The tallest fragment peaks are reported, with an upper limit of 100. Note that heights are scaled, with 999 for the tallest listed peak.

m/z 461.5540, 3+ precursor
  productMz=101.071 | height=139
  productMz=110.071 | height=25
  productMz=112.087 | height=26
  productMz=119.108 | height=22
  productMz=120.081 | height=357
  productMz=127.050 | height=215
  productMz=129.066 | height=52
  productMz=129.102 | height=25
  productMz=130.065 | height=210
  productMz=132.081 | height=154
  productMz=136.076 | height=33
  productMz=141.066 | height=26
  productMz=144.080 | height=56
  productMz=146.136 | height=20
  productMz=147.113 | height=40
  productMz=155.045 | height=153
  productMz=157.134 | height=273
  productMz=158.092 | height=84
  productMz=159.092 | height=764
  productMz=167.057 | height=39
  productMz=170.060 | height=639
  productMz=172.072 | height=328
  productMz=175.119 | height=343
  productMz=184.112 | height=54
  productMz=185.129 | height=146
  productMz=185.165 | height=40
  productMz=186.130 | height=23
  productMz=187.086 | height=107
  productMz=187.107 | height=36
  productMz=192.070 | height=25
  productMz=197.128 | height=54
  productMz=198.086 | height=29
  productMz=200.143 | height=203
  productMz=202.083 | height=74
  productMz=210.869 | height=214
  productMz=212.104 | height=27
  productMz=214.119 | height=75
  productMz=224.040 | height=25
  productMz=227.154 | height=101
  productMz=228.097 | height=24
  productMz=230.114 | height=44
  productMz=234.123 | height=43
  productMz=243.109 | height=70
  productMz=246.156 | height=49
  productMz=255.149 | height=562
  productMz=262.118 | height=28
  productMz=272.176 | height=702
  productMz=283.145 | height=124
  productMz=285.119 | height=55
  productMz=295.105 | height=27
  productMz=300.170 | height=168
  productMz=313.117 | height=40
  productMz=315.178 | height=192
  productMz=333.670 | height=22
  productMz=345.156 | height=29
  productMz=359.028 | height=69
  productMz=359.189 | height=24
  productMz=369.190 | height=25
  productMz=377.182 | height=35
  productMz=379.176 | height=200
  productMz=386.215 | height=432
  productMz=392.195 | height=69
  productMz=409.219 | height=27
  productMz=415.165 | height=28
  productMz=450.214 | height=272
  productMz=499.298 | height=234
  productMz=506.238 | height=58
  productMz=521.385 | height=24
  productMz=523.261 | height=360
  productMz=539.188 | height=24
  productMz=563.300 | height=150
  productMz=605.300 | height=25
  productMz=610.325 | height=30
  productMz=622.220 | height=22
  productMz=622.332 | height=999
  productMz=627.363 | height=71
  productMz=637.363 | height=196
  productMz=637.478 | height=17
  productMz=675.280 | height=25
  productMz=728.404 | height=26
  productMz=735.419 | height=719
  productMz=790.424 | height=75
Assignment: GNASNFTQLAGM[Oxidation]R
Probability: 99%
Molecular formula: C56H91N19O20S
Precursor mass error: -0.5 ppm
Cleavages seen: 6 of 12
Taxon: Bacillus subtilis
Residues whose order the peaks leave open: G1-N2, S4-Q8, G11-M12
Peak assignments:
  101.07 immonium Q
  112.09 immonium R-17
  120.08 immonium F
  155.05 b2-17
  158.09 y1-17
  172.07 b2
  175.12 y1
  243.11 b3
  313.12 b4-17
  315.18 y3-64
  379.18 y3
  386.22 y4-64
  450.21 y4
  499.30 y5-64
  563.30 y5
  675.28 b7-17
  728.40 y7-64

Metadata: This one is from Bacillus subtilis subsp. subtilis str. 168. Conditions of this sample: strain: 168. Proteins were digested with trypsin. Measured on Q Exactive.